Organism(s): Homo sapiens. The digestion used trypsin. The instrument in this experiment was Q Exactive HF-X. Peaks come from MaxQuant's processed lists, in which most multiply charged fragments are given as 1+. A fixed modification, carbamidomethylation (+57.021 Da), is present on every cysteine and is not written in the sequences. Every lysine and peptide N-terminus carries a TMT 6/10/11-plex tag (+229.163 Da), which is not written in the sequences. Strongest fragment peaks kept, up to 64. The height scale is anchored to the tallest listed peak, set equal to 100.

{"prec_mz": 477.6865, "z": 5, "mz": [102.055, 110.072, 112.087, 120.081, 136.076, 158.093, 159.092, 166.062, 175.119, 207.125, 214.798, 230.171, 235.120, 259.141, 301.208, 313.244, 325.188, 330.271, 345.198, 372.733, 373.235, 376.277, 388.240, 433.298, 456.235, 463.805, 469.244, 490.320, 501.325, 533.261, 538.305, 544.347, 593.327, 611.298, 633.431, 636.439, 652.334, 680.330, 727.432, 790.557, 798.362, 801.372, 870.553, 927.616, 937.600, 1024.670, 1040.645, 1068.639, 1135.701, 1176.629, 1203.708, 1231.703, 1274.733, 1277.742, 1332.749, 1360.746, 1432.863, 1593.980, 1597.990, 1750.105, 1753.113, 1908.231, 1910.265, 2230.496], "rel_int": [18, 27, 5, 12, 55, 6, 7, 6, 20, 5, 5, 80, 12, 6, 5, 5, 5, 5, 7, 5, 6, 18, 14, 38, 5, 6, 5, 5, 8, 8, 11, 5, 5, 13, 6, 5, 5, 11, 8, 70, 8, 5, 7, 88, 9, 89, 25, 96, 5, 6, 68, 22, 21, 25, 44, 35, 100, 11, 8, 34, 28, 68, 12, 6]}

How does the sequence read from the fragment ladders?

The neutral mass of the precursor (m/z 477.6865, 5+) is 2383.396 Da.

Reading from the C-terminal end, the y series starts at water plus a proton (19.018):
y1 376.277: +357.259 = K(+229.16)
y2 433.298: +57.021 = G
y3 790.557: +357.259 = K(+229.16)
y4 927.616: +137.059 = H
y5 1024.670: +97.054 = P
From: last y ion; to: whole peptide (MH+); difference: 1359.73 = an unresolved gap

The b-ion series, read from the N-terminus, with a start of 1.007 (one proton):
b1 301.208: +300.201 = A with the terminal +229.16
b2 388.240: +87.032 = S
b3 501.325: +113.085 = L/I
b? 1068.639: +567.314 = an unresolved gap
b? 1231.703: +163.064 = Y
b? 1360.746: +129.043 = E

Combined: ASL<567.314>YEPHKGK. These steps give only the mass of each gap. Mass does not tell L from I, so L stands for either.

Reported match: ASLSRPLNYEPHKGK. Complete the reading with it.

567.314: SRPLN, 567.313 by calculation
Calculated mass 2383.394 Da; observed 2383.396 Da.

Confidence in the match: 99%
Assignments: 376.277 y1, 433.298 y2, 790.557 y3, 927.616 y4, 1024.670 y5, 301.208 b1, 388.240 b2, 501.325 b3, 372.733 b5++, 1068.639 b8, 1231.703 b9, 1360.746 b10, 1135.701 y6-H2O, 727.432 b5-NH3, 1040.645 a8, 1203.708 a9, 1332.749 a10, 207.125 int(PH-CO), 235.120 int(PH), 325.188 int(PLN), 102.055 imm(E), 110.072 imm(H), 112.087 imm(R-NH3), 136.076 imm(Y), 230.171 cleaved tag